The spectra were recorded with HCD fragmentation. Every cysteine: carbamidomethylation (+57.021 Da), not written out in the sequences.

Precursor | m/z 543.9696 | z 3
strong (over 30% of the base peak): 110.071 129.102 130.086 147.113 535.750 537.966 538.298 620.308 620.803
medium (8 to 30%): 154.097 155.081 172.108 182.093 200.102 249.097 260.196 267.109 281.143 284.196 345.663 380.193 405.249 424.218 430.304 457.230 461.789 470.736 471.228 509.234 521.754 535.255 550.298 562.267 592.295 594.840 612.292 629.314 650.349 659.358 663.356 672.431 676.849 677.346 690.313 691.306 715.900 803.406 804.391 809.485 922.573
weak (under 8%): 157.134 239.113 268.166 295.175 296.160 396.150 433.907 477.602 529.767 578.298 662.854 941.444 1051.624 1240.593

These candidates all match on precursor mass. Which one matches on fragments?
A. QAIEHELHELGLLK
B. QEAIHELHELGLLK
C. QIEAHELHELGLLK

Best fit: A
The b and y ions that match come to 14 for A, 11 for B and 11 for C.

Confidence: high, 99%
Annotated peaks:
ion	m/z
Imm-H	110.07
y1-H2O	129.10
y1-NH3	130.09
y1	147.11
a2	172.11
b2-H2O	182.09
b2	200.10
int. EH-CO	239.11
int. EH-H2O	249.10
y2	260.20
int. EH	267.11
b5-H2O 2+	281.14
int. LGL	284.20
b3-H2O	295.18
b3-NH3	296.16
b6-H2O 2+	345.66
int. IEH	380.19
int. EHE	396.15
y7 2+	405.25
b4-H2O	424.22
y4	430.30
y8 2+	461.79
b8-H2O 2+	470.74
b8-NH3 2+	471.23
y12 3+	477.60
int. IEHE	509.23
b9-H2O 2+	535.26
b9-NH3 2+	535.75
p-H2O 3+	537.97
p-NH3 3+	538.30
b5-NH3	562.27
b10-NH3 2+	592.30
y10 2+	594.84
b11-H2O 2+	620.31
b11-NH3 2+	620.80
b11 2+	629.31
y11-H2O 2+	650.35
y11 2+	659.36
y6	672.43
b12-H2O 2+	676.85
b12-NH3 2+	677.35
b6-H2O	690.31
b6-NH3	691.31
y12 2+	715.90
b7-H2O	803.41
b7-NH3	804.39
y7	809.49
y8	922.57
b8-NH3	941.44
y9	1051.62
b11-NH3	1240.59